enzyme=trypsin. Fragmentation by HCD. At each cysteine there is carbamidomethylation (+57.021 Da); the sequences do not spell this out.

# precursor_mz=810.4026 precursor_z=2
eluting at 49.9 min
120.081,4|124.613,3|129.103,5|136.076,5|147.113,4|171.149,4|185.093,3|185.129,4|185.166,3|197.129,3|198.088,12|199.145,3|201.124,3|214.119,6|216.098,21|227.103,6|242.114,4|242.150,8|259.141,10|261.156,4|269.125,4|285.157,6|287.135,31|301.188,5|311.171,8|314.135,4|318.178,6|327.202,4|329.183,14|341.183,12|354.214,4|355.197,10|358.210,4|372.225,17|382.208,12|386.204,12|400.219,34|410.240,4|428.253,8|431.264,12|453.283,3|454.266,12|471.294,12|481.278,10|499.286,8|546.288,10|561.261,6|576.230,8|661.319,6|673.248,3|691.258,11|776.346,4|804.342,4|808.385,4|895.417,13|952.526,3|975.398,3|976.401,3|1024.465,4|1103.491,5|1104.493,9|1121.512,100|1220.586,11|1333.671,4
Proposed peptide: ASGALVPESFDDLGNK
Reliability: near certain
Other candidates: none
Modifications: none
Calculated mass: 1618.7839 Da
Intensity explained: 76%
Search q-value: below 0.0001
Observed mass: 1618.791 Da
Peak identities:
- imm. F, 120.081
- y_1-H2O, 129.103
- y_1, 147.113
- internal-AL, 185.129
- internal-VP, 197.129
- b_3-H2O, 198.088
- b_3, 216.098
- internal-PE, 227.103
- internal-GAL, 242.150
- a_4, 259.141
- y_2, 261.156
- b_4-H2O, 269.125
- internal-LGN, 285.157
- b_4, 287.135
- internal-PES, 314.135
- y_3, 318.178
- internal-SGAL, 329.183
- a_5, 372.225
- b_5-H2O, 382.208
- b_5, 400.219
- y_4, 431.264
- a_6, 471.294
- b_6-H2O, 481.278
- b_6, 499.286
- y_5, 546.288
- y_10^2, 561.261
- internal-PESFD, 576.230
- y_6, 661.319
- internal-PESFDD, 691.258
- y_7, 808.385
- y_8, 895.417
- y_9, 1024.465
- y_10-H2O, 1103.491
- y_10-NH3, 1104.493
- y_10, 1121.512
- y_11, 1220.586
- y_12, 1333.671